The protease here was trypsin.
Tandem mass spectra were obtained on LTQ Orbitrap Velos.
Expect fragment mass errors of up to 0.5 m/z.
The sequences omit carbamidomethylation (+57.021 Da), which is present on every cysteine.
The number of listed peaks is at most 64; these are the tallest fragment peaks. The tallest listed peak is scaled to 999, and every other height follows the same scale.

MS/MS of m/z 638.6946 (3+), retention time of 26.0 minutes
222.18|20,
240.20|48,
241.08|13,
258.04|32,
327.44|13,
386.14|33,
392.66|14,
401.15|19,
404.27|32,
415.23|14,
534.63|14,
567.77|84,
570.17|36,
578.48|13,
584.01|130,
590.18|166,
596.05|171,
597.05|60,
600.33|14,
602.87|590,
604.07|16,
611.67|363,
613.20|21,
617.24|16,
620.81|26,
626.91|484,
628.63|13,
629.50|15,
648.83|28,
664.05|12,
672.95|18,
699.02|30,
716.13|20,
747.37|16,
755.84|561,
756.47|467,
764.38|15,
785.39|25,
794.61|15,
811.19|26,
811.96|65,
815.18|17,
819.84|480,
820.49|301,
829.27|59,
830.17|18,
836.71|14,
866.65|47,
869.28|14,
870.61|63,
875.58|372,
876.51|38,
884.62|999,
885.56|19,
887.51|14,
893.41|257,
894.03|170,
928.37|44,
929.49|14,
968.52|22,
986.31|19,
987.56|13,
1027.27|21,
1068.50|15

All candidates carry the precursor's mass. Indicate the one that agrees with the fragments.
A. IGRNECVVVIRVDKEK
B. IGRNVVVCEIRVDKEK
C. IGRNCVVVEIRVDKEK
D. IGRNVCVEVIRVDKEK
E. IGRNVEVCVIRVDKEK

Choice A, IGRNECVVVIRVDKEK. Ion types: b and y; matched: 15 for A, 9 for B, 9 for C, 11 for D and 11 for E.

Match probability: 99%
Identified fragments: y2-H2O 258.04, y3-H2O 386.14, y3 404.27, b5 570.17, y10-H2O++ or b15-H2O+++ 584.01, b15+++ 590.18, b11++ 648.83, b13++ 755.84, y13-H2O++ 785.39, b14++ 819.84, b7 829.27, b7 iso1 830.17, b15-H2O++ 875.58, b15++ 884.62, b8 928.37, b8 iso1 929.49, y8-H2O 968.52, b9 1027.27